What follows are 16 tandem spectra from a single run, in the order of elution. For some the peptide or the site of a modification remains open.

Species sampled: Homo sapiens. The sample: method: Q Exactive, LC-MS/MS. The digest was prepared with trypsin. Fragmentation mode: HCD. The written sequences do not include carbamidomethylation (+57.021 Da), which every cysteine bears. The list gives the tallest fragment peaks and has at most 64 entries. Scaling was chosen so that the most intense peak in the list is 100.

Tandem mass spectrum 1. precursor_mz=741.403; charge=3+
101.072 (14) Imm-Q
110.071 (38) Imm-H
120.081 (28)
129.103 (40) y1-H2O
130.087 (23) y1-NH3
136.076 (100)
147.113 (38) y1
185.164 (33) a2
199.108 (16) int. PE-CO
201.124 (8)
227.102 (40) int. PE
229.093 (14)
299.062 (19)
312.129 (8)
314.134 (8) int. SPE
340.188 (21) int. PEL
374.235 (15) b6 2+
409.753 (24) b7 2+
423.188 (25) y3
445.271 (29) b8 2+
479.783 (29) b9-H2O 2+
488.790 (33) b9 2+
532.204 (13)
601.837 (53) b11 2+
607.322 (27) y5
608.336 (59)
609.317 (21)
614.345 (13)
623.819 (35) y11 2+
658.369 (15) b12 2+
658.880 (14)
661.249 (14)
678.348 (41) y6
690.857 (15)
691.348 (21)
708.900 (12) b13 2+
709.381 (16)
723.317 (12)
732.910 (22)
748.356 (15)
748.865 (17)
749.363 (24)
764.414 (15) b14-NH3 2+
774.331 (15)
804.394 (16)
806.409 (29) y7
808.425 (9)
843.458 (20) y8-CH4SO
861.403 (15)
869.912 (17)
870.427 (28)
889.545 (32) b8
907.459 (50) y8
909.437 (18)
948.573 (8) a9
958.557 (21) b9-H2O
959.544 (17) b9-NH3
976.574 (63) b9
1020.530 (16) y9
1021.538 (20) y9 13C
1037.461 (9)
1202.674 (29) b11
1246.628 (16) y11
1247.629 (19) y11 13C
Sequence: VIHRLQAASPELTQAAIM[+15.9949]EK - 99%
Molecular formula: C96H164N28O30S
Observed mass: 2221.187 Da

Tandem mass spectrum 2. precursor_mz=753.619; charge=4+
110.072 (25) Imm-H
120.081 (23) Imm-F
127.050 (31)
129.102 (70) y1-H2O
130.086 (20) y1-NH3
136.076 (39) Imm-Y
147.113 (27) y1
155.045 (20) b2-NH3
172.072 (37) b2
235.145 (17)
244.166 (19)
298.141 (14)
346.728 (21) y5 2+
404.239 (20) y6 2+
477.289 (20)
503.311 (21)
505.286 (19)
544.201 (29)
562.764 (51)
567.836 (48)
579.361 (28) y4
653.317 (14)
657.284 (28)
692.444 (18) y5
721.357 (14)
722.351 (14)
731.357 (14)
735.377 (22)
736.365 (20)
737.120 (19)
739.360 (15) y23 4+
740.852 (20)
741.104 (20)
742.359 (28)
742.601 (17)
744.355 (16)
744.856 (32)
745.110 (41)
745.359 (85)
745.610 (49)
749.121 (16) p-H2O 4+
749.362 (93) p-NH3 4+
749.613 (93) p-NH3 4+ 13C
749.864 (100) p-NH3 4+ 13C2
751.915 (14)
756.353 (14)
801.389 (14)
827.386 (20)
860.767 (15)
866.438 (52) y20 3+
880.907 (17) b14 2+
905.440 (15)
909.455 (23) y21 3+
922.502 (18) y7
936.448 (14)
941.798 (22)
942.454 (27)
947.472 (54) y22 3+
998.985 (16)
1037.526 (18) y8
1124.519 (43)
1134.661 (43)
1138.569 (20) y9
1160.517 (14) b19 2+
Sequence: GNNESYHYARRQFHLTDDDLLRYK - 90%
Molecular formula: C132H195N41O41
Observed mass: 3010.447 Da

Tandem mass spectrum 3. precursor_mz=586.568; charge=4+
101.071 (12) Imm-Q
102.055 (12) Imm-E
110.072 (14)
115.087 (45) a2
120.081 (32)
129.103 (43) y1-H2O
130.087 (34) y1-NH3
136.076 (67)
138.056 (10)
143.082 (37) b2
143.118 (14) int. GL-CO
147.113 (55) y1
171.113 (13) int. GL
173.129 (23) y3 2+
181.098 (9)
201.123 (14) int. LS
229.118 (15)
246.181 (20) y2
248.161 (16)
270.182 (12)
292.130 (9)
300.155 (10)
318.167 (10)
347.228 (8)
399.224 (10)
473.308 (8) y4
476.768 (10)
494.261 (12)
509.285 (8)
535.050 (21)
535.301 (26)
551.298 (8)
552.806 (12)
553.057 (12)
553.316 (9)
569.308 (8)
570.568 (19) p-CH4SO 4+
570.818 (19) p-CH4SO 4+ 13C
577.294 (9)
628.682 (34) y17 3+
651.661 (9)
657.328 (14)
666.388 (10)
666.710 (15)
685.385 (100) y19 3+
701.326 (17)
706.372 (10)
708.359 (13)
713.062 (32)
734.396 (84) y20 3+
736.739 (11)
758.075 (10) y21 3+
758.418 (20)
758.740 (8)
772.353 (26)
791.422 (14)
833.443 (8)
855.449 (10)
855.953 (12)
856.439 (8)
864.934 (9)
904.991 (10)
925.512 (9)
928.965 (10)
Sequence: AAM[+15.9949]GLGARGLLLSRENEDQVVK - 90%
Molecular formula: C98H171N31O33S
Observed mass: 2342.243 Da

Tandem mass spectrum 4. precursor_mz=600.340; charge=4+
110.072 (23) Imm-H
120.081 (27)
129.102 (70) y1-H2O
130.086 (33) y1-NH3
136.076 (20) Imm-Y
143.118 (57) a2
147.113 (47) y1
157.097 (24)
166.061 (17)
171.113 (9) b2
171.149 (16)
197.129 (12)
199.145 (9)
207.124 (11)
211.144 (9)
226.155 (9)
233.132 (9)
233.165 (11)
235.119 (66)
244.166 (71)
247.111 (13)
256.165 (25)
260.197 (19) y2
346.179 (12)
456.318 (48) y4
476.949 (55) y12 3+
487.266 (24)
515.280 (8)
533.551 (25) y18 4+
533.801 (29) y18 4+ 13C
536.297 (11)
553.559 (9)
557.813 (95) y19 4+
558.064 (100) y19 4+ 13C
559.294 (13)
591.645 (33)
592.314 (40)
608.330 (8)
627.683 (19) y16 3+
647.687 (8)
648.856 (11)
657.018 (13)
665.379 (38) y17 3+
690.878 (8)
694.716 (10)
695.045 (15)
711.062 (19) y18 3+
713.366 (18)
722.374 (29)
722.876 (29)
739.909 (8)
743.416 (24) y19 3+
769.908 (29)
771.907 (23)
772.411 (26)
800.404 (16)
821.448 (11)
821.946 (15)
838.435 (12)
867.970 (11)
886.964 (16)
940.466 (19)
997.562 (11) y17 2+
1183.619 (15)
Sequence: GIPHLVTHDARTIRYPDPVIK - 90%
Molecular formula: C109H176N32O29
Observed mass: 2397.331 Da

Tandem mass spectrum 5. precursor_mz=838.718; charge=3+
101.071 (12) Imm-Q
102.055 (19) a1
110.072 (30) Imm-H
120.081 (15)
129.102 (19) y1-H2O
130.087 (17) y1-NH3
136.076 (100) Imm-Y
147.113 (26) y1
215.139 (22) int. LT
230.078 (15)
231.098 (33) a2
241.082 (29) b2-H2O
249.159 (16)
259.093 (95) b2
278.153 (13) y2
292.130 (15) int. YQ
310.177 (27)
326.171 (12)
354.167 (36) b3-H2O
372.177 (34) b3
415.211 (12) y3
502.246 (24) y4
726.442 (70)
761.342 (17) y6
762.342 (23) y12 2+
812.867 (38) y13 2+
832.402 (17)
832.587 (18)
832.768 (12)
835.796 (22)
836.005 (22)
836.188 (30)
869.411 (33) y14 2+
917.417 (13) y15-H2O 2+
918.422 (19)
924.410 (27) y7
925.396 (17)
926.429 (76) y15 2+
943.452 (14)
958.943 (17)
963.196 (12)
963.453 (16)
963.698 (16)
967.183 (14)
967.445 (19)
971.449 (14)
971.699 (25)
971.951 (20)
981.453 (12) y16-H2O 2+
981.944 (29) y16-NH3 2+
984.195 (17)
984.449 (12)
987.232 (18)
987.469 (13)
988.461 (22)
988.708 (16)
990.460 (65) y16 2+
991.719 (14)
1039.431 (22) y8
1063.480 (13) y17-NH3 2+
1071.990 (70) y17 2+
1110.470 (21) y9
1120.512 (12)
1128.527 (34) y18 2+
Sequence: EELYQNLTREQADYCVSHMK - 99%
Molecular formula: C106H164N30O37S2
Observed mass: 2513.132 Da

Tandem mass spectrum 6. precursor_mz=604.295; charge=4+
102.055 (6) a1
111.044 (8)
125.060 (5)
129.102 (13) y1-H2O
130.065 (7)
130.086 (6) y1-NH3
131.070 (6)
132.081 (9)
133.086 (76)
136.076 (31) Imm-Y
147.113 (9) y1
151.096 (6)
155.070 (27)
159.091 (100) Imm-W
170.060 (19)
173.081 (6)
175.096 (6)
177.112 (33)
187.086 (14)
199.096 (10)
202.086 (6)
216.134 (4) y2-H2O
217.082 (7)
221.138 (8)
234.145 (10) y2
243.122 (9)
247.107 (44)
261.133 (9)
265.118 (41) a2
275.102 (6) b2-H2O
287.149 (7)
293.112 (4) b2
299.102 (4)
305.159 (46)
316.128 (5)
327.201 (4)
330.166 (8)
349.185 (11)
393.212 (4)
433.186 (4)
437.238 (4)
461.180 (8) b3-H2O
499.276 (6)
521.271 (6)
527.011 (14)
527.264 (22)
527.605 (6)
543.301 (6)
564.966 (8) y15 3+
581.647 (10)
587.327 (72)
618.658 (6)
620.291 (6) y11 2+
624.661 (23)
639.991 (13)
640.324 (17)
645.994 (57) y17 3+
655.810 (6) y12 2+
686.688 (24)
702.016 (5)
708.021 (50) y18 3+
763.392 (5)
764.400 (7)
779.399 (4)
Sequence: EYWENLRIASGRPYNPSM[+15.9949]SK - 90%
Molecular formula: C106H160N30O33S
Observed mass: 2413.151 Da

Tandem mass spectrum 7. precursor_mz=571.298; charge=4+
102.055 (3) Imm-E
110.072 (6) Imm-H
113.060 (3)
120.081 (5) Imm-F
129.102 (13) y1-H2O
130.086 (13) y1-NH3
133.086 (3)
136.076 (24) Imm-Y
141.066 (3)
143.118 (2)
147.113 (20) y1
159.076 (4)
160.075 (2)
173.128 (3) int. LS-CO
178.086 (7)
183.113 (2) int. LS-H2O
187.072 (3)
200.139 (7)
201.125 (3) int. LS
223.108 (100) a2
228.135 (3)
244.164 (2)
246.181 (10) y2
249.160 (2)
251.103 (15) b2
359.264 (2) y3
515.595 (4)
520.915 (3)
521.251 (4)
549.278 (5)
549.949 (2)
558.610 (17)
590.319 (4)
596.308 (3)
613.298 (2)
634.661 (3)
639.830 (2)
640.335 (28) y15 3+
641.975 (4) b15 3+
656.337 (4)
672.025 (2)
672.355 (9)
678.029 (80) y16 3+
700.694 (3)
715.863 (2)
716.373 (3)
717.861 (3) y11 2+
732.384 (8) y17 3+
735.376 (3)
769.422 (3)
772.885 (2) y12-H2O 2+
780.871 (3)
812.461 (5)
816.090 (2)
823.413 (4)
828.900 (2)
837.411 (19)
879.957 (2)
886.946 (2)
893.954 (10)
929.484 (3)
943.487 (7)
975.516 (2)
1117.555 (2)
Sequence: SYLSRLQYFRDHNNEIVK - 90%
Molecular formula: C102H156N30O30
Observed mass: 2281.163 Da

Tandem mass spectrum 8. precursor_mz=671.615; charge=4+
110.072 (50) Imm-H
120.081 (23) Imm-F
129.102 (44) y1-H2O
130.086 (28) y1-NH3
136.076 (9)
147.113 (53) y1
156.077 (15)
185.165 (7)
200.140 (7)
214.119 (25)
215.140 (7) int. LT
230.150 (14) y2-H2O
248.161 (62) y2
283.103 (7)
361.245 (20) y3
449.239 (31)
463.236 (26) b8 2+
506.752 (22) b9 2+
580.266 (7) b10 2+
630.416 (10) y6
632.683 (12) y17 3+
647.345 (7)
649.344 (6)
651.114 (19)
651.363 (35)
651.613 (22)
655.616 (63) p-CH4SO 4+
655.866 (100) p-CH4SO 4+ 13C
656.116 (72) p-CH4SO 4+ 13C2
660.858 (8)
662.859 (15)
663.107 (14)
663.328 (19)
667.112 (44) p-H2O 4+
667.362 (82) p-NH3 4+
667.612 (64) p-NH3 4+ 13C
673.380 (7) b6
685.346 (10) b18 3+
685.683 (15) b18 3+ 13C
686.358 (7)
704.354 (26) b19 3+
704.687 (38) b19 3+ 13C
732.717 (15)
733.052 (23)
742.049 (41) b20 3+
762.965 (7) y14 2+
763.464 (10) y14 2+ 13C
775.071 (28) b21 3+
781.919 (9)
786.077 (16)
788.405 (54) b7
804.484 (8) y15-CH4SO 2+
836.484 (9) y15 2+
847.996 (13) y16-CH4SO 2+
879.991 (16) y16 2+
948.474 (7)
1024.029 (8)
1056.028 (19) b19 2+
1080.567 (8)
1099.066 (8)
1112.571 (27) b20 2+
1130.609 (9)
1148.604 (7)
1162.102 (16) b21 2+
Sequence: FNRALADHSM[+15.9949]AQTPRLIDGIVLTK - 90%
Molecular formula: C117H195N35O35S
Observed mass: 2682.431 Da

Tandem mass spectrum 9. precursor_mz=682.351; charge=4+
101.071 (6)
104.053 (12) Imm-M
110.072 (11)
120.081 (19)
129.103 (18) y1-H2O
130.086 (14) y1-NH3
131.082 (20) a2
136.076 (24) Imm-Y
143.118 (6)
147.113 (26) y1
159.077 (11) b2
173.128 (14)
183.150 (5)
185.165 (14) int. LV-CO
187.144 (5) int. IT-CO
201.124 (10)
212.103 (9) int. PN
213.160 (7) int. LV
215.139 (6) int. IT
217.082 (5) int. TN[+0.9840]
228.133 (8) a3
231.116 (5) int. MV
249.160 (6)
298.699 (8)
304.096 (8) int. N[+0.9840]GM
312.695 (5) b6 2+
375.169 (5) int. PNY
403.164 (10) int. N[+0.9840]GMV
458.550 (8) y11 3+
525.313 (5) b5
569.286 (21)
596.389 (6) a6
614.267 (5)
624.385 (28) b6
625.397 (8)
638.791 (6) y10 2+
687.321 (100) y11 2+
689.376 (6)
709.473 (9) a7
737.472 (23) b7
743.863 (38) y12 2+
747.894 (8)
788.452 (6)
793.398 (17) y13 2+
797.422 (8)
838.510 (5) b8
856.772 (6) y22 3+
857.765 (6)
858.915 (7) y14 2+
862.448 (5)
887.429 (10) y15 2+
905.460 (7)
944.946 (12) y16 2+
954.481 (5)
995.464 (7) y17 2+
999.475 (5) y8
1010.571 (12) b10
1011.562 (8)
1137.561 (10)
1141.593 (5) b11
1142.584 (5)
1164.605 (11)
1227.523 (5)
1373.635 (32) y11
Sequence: SAPRLVITN[+0.9840]GMVIPNYSSRTEYEK - 99%
Molecular formula: C119H192N32O39S
Observed mass: 2725.375 Da

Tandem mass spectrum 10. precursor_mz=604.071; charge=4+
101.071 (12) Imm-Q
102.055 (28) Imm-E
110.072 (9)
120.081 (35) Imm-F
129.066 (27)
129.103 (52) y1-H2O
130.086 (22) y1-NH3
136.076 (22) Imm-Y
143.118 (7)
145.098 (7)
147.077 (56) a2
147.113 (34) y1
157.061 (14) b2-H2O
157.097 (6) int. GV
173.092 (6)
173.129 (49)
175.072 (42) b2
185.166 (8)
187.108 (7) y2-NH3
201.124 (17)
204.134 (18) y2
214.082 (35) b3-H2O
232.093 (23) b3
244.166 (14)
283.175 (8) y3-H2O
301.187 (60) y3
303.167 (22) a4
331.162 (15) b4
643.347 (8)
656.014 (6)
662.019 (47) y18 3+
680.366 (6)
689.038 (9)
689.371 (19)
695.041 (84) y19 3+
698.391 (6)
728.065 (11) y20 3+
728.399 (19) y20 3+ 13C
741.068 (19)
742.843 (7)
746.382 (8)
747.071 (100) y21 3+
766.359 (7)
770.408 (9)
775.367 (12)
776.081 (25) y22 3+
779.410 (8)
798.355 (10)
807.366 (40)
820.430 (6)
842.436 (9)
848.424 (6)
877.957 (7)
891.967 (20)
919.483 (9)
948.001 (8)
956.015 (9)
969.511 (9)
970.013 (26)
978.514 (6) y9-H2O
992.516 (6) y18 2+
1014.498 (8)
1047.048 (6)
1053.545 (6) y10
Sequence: SSGVVGIRAYEQLGYRAFGTPGK - 90%
Molecular formula: C108H169N31O32
Observed mass: 2412.255 Da

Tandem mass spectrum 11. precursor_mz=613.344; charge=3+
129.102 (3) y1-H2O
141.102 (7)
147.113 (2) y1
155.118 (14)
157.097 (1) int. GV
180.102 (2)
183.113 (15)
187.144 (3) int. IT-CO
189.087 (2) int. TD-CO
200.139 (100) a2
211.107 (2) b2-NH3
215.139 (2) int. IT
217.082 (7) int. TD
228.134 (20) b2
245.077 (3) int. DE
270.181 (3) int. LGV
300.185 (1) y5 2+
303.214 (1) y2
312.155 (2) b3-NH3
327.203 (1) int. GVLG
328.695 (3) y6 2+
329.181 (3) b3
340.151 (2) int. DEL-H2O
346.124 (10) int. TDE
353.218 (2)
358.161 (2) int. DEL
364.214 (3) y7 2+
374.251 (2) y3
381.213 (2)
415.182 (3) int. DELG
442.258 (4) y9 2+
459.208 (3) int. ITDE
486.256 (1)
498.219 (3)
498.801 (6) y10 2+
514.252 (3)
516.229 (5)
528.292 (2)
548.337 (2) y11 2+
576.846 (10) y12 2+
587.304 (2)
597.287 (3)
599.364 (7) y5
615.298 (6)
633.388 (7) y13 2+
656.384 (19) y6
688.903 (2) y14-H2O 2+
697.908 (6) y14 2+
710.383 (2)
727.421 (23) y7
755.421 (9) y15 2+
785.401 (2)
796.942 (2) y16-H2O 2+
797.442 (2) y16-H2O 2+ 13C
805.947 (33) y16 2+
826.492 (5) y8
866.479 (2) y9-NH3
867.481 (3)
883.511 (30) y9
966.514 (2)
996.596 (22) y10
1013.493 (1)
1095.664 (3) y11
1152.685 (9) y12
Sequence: NITDELGVLGVAGPQARK - 99%
Molecular formula: C79H136N24O26
Observed mass: 1837.010 Da

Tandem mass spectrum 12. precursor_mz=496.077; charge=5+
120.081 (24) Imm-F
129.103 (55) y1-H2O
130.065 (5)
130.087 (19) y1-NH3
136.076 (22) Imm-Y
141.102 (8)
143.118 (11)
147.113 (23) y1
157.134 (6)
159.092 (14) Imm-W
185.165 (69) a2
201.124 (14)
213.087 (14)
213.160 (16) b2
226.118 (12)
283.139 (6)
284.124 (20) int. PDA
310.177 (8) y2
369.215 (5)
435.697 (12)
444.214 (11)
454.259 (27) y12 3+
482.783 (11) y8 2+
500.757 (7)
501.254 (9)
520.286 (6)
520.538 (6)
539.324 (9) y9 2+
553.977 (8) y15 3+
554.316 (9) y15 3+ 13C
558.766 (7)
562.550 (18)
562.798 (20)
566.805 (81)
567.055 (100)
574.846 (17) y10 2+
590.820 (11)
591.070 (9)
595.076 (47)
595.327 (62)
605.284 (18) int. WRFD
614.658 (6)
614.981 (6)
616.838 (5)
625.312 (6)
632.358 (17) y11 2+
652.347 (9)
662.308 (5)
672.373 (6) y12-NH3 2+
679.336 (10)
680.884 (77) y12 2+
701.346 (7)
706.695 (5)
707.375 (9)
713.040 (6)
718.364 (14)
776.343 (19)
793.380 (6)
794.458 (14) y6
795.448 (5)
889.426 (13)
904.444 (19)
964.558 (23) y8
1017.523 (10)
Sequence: VLWRFDGNKPDALGLNTRLYK - 99%
Molecular formula: C114H178N32O30
Observed mass: 2475.349 Da

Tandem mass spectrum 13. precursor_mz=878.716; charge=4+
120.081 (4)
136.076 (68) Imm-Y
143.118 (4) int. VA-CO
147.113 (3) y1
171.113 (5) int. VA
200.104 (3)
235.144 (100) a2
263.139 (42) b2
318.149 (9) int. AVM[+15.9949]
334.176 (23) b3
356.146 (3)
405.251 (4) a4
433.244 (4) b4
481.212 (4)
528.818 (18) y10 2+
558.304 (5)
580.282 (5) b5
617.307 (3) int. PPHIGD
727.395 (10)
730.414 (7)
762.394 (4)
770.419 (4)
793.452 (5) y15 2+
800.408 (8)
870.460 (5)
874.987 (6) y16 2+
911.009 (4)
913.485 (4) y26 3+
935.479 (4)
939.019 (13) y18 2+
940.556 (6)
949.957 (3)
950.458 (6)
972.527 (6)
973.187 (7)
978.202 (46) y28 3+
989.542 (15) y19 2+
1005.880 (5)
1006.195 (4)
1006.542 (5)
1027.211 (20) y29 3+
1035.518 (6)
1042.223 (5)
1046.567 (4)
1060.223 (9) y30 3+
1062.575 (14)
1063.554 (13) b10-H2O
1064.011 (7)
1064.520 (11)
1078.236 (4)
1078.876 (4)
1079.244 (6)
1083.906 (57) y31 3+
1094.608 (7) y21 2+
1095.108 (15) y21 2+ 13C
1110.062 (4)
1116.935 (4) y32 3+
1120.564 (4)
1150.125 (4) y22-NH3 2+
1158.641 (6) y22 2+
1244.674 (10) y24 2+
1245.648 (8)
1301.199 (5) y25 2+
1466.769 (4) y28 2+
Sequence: YVAVM[+15.9949]PPHIGDQPLTGAYTVTLDGRGPSRVISK - 99%
Molecular formula: C156H251N43O47S
Observed mass: 3510.835 Da

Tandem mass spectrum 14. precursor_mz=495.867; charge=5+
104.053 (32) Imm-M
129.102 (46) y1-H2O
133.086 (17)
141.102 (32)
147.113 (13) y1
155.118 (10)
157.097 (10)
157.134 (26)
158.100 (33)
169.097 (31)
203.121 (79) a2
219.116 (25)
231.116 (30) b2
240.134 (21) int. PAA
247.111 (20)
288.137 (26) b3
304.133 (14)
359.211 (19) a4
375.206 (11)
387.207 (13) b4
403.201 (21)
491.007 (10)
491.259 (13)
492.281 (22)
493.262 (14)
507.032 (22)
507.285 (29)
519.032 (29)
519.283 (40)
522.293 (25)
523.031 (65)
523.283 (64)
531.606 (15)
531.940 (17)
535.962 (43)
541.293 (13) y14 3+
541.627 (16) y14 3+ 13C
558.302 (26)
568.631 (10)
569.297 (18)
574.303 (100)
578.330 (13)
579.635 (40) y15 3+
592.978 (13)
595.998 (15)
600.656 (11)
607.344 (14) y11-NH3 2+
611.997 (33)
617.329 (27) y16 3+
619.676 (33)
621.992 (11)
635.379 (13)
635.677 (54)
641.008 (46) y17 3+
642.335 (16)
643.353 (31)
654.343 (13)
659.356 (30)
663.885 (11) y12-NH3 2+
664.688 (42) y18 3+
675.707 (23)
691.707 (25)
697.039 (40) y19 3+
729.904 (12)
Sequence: MVGVPAALDMM[+15.9949]LTGRSIRADRAK - 35% / MVGVPAALDM[+15.9949]MLTGRSIRADRAK - 30% / M[+15.9949]VGVPAALDMMLTGRSIRADRAK - 25%
Observed mass: 2474.299 Da

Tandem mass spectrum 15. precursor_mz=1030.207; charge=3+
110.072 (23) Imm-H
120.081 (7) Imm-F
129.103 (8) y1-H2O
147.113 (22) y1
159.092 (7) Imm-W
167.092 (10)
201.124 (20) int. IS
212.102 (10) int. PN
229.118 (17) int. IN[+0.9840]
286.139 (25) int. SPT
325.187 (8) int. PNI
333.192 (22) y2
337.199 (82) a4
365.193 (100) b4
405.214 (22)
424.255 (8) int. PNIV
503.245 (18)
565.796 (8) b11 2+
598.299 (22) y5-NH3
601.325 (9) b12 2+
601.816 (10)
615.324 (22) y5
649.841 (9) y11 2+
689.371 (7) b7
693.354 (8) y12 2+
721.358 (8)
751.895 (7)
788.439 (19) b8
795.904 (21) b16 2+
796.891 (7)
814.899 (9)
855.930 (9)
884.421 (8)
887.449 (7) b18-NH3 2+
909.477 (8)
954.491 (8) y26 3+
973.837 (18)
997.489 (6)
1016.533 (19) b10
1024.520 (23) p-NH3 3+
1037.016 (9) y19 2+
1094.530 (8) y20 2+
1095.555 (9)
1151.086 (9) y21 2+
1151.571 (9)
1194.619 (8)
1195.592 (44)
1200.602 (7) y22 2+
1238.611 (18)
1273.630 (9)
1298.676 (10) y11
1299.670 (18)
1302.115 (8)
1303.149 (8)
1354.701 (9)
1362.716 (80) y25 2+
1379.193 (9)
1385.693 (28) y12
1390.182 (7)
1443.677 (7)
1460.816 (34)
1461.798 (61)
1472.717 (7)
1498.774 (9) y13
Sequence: VAGHPNIVIN[+0.9840]NAAGNFISPTERLSPNAWK - 80% / VAGHPNIVINN[+0.9840]AAGNFISPTERLSPNAWK - 5%
Observed mass: 3087.599 Da

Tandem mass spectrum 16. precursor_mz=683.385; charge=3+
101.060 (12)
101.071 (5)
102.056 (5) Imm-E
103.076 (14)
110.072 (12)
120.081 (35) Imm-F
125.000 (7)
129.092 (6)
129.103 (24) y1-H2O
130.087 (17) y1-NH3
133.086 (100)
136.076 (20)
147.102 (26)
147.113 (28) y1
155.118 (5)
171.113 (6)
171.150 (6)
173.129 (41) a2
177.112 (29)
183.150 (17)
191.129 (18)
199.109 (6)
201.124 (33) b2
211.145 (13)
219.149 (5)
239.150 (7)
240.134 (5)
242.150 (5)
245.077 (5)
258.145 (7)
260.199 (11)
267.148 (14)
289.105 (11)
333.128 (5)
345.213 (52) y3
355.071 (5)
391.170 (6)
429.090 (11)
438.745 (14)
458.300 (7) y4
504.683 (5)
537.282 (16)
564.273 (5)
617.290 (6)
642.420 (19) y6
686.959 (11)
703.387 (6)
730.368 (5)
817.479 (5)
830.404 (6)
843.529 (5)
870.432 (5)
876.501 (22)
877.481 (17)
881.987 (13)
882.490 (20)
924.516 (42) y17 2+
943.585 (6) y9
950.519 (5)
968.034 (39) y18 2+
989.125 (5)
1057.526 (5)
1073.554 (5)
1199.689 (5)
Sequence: LSSENFRGTLTSLALLPTK - 90%
Molecular formula: C91H154N24O29
Observed mass: 2047.133 Da